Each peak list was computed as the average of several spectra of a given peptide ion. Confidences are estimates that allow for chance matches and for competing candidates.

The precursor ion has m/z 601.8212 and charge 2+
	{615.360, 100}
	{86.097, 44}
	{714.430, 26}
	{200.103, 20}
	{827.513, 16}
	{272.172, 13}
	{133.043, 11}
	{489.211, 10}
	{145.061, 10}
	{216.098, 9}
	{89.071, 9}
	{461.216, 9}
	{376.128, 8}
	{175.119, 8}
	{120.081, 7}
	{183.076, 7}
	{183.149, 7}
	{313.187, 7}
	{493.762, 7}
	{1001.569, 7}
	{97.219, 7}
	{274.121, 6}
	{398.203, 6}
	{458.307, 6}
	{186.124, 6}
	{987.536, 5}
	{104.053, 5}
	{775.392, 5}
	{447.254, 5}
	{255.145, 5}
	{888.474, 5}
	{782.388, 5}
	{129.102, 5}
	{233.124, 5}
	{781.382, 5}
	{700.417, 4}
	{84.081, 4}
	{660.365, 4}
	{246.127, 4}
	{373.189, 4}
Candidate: SGAC[+57.0215]LVPFVPR, very strong, 99%
Formula: C54H87N15O14S
Calculated monoisotopic mass: 1201.6278 Da
Taxon: Escherichia coli
Fragment annotation:
imm(L/I) 86.097
imm(F) 120.081
imm(C(cam)) 133.043
b(2) 145.061
y(1) 175.119
b(3) 216.098
int. C[+57.0215]L-28 246.127
y(2)-17 255.145
y(2) 272.172
int. C[+57.0215]L 274.121
int. C[+57.0215]LV 373.189
b(4) 376.128
a(5) 461.216
b(5) 489.211
y(5) 615.360
y(6) 714.430
y(7) 827.513
y(8) 987.536

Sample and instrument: The sample was obtained from Escherichia coli. Which fragmentation method? HCD.